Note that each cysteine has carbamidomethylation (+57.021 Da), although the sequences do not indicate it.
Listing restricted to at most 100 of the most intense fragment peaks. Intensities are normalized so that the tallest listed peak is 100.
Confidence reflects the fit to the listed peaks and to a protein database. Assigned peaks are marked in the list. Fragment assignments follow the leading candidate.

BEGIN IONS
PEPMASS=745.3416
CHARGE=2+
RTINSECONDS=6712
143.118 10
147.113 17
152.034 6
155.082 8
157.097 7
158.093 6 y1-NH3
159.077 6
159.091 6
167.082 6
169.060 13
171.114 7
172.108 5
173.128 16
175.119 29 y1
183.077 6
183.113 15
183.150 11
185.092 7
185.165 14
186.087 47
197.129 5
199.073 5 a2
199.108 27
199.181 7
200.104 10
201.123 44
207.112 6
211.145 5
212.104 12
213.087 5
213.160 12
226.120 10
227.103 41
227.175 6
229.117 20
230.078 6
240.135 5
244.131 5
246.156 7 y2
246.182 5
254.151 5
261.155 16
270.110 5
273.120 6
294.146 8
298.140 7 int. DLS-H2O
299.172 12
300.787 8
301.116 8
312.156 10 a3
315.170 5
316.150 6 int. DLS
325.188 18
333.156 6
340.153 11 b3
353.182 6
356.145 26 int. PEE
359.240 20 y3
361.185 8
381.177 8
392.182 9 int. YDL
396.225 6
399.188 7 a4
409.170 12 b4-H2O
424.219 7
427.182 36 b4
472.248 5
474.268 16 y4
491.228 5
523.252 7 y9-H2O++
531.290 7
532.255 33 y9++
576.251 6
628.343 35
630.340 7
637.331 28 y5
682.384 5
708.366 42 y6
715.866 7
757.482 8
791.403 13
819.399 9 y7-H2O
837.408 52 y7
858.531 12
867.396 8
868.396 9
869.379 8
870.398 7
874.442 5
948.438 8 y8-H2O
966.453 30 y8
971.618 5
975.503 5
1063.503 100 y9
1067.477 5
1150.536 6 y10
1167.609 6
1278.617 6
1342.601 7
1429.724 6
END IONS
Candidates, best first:
  (pyro)-QDLSPEEAYDLAR [99%]
Precursor mass error: -3.1 ppm; Bonds covered: 10 of 12; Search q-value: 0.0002; Protein: Proteasome subunit beta type-8 (Psmb8, P28064); Location: 217-229; Taxon: Rattus norvegicus; Neutral mass: 1488.669 Da; Stretches of unproven order: Q1-L3

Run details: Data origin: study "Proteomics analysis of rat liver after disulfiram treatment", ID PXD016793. The analysed material came from Rattus norvegicus. Recorded for this sample: strain: Sprague-Dawley; material: liver; treatment: none (standard diet alone); dose: 0 mg/kg body weight; medium: standard diet; time: 12 weeks. Enzyme: trypsin. Measured on Q Exactive (HCD).